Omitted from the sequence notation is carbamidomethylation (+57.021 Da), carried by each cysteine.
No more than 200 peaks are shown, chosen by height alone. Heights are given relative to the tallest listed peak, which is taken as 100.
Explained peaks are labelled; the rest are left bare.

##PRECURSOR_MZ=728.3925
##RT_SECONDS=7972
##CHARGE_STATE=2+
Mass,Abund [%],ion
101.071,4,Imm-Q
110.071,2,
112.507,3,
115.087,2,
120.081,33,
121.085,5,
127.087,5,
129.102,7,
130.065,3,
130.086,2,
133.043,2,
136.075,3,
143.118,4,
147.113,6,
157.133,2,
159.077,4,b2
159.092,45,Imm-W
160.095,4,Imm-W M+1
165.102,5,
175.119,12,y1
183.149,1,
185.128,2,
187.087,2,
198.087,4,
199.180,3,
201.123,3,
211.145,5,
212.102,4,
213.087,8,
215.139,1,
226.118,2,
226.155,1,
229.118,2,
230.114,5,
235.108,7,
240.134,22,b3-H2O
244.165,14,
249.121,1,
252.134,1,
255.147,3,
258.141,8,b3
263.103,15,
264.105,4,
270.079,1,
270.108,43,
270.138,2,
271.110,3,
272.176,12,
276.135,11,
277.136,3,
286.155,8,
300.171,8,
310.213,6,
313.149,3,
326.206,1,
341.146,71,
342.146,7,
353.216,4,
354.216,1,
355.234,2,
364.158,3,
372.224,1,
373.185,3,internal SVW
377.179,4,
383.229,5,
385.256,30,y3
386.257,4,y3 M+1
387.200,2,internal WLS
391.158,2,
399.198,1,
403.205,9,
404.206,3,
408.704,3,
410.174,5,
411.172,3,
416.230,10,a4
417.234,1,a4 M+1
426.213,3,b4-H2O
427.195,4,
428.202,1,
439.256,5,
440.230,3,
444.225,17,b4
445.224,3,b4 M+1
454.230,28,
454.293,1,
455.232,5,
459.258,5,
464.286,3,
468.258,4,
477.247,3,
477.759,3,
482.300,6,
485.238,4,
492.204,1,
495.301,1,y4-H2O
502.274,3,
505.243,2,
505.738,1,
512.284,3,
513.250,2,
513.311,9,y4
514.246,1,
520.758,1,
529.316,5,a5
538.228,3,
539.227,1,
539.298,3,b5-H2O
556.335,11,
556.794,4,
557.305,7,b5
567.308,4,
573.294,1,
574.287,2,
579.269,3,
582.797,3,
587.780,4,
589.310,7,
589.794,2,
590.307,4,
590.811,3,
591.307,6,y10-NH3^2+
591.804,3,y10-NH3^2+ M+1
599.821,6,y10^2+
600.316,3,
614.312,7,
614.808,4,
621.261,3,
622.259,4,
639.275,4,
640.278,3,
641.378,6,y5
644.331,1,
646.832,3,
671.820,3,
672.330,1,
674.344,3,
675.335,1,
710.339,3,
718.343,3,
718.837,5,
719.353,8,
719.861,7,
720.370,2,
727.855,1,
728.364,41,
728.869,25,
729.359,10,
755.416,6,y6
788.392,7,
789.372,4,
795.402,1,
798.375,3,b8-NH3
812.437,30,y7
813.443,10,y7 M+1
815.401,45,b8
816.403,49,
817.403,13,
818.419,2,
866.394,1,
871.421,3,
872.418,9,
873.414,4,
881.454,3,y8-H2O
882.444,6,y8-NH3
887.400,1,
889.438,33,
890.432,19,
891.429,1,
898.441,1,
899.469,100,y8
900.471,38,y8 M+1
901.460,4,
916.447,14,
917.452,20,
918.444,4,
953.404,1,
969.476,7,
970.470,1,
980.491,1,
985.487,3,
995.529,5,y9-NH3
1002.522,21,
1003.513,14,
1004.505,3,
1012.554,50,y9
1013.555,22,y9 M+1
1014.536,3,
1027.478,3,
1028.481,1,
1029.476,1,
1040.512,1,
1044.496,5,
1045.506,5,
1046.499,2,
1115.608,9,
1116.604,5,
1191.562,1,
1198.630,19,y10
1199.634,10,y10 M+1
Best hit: ASVWLSGNQQPLR - 0.99
Mods: none
Formula: C64H102N20O19
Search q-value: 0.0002
Neutral mass: 1454.770 Da

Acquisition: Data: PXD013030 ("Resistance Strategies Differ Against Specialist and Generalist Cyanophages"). Sample conditions: organism: Synechococcus; treatment: cyanophage infection. The digestion used trypsin. The measurements used Q Exactive as the mass spectrometer and HCD for fragmentation.